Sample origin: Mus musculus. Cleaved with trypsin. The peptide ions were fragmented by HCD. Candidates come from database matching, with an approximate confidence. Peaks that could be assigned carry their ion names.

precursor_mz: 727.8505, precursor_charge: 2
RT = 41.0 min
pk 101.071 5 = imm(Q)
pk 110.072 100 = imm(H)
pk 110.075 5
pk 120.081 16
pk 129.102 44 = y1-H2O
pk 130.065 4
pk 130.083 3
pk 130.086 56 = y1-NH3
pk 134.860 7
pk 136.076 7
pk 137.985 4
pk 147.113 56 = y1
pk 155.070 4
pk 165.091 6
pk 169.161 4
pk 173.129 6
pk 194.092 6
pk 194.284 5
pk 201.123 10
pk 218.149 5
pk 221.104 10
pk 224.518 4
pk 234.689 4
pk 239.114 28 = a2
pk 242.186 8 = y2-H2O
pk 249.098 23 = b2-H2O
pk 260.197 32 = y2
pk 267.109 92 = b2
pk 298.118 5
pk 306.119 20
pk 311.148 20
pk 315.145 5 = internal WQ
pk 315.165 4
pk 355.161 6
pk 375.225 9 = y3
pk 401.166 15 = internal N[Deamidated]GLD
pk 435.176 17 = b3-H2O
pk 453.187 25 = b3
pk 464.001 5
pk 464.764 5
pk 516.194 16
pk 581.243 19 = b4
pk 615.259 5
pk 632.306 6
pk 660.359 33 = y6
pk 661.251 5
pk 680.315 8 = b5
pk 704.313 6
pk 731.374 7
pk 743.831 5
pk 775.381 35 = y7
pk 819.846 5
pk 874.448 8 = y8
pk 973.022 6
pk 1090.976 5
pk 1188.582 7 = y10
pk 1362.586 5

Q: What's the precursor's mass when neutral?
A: Neutral mass: 1453.686 Da; formula: (m/z − 1.00728) × 2.

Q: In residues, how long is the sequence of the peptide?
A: A total of 12 residues.

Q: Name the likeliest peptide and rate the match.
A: HEWQVN[Deamidated]GLDDIK
Confidence in the match: very high

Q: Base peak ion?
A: Ion imm(H) is the peak at m/z 110.072: the immonium ion of histidine.